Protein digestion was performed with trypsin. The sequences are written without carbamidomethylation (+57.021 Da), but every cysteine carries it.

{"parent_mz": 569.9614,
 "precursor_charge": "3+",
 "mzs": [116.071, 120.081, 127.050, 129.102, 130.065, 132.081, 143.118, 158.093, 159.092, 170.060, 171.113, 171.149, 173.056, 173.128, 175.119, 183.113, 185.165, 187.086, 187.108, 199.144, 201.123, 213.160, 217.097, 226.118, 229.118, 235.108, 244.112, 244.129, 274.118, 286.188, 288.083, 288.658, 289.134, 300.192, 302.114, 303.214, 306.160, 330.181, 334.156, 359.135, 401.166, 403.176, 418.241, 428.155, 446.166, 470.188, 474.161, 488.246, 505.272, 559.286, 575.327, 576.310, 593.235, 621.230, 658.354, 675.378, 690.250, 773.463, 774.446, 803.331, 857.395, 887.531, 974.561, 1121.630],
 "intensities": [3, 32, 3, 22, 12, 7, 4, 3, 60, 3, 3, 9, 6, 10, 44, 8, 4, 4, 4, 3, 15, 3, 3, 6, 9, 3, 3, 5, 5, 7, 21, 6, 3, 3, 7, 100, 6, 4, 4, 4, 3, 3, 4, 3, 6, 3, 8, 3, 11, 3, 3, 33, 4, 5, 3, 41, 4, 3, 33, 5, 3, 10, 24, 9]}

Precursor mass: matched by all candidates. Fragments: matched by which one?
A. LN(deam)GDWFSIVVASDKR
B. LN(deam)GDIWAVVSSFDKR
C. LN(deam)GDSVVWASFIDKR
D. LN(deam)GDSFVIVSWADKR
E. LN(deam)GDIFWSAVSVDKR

The answer is A. The b and y ion matches total 13 for A, 5 for B, 6 for C, 5 for D and 6 for E.

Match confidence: almost certain
Ion assignments: imm F = 120.08 | internal VA-CO = 143.12 | y(1)-NH3+ = 158.09 | imm W = 159.09 | internal VA = 171.11 | internal VV-CO = 171.15 | internal N(deam)G = 173.06 | y(1)+ = 175.12 | internal IV-CO = 185.17 | internal VV = 199.14 | a(2)+ = 201.12 | internal IV = 213.16 | internal FS-H2O = 217.10 | b(2)+ = 229.12 | internal FS = 235.11 | internal DK = 244.13 | internal DW-CO = 274.12 | y(2)-NH3+ = 286.19 | internal N(deam)GD = 288.08 | y(5)++ = 288.66 | internal SIV = 300.19 | internal DW = 302.11 | y(2)+ = 303.21 | internal WF-CO = 306.16 | internal WF = 334.16 | internal GDW = 359.14 | b(4)+ = 401.17 | y(3)+ = 418.24 | internal N(deam)GDW = 474.16 | y(4)-NH3+ = 488.25 | y(4)+ = 505.27 | y(5)-NH3+ = 559.29 | y(5)+ = 576.31 | y(6)-NH3+ = 658.35 | y(6)+ = 675.38 | y(7)+ = 774.45 | b(7)-H2O+ = 803.33 | y(8)+ = 887.53 | y(9)+ = 974.56 | y(10)+ = 1121.63